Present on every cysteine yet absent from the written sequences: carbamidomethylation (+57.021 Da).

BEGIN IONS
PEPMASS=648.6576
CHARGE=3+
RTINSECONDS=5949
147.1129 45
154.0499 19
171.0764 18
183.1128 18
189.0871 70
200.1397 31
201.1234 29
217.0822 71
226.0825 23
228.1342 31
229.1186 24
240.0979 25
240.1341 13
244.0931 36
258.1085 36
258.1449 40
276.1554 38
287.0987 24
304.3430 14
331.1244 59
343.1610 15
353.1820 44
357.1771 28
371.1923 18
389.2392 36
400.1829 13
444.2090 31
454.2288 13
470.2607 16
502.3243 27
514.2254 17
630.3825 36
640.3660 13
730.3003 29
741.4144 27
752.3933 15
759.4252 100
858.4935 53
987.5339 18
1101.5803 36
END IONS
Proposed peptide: SENLGNDLNEVEQLLEK 0.99
Modifications: none
Formula: C81H134N22O33
Calculated monoisotopic mass: 1942.9484 Da
Precursor mass error: +1.3 ppm
Observed mass: 1942.951 Da
Residues the ladder does not order: S1-E2, G5-D7
Annotated peaks:
| m/z | ion |
|---|---|
| 147.1129 | y1 |
| 276.1554 | y2 |
| 389.2392 | y3 |
| 502.3243 | y4 |
| 630.3825 | y5 |
| 759.4252 | y6 |
| 858.4935 | y7 |
| 987.5339 | y8 |
| 1101.5803 | y9 |
| 217.0822 | b2 |
| 331.1244 | b3 |
| 444.2090 | b4 |
| 730.3003 | b7 |
| 258.1449 | y2-H2O |
| 741.4144 | y6-H2O |
| 189.0871 | a2 |
| 200.1397 | int(NL-CO) |
| 201.1234 | int(DL-CO) |
| 226.0825 | int(EN-H2O) |
| 228.1342 | int(NL) |
| 229.1186 | int(DL) |
| 240.0979 | int(EQ-H2O) |
| 244.0931 | int(EN) |
| 258.1085 | int(EQ) |
| 287.0987 | int(GND) |
| 343.1610 | int(NDL) |
| 353.1820 | int(EQL-H2O) |
| 357.1771 | int(ENL) |
| 371.1923 | int(EQL) |
| 400.1829 | int(LGND) |
| 470.2607 | int(VEQL) |

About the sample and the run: Enzyme used for proteolysis: trypsin. Data acquired on Q Exactive.